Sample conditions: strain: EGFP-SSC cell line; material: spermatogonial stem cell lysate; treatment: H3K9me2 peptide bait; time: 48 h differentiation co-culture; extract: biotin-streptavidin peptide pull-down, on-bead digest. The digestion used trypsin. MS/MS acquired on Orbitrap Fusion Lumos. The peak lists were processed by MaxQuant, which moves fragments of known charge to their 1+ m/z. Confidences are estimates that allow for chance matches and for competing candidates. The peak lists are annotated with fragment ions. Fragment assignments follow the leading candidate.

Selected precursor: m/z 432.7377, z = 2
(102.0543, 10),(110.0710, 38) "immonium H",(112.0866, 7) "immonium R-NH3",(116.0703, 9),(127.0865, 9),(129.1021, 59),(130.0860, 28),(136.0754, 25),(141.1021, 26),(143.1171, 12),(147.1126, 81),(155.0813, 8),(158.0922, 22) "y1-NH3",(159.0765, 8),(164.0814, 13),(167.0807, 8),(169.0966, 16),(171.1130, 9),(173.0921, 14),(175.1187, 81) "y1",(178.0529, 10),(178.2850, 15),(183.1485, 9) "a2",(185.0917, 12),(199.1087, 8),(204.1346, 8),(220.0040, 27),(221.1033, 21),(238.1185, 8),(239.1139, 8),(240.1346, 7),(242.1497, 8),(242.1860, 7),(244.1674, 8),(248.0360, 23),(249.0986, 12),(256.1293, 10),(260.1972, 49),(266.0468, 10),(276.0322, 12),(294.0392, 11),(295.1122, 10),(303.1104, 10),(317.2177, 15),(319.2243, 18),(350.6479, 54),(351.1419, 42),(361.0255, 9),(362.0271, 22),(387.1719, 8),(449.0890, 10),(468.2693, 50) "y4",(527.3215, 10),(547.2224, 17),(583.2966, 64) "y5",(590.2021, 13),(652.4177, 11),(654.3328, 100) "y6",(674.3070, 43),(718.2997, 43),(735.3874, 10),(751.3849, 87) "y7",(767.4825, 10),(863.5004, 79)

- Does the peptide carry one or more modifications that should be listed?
  Modifications to report: none.

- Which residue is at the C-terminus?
  Arginine [R].

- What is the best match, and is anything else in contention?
  IPADGVHR (confidence 0.98)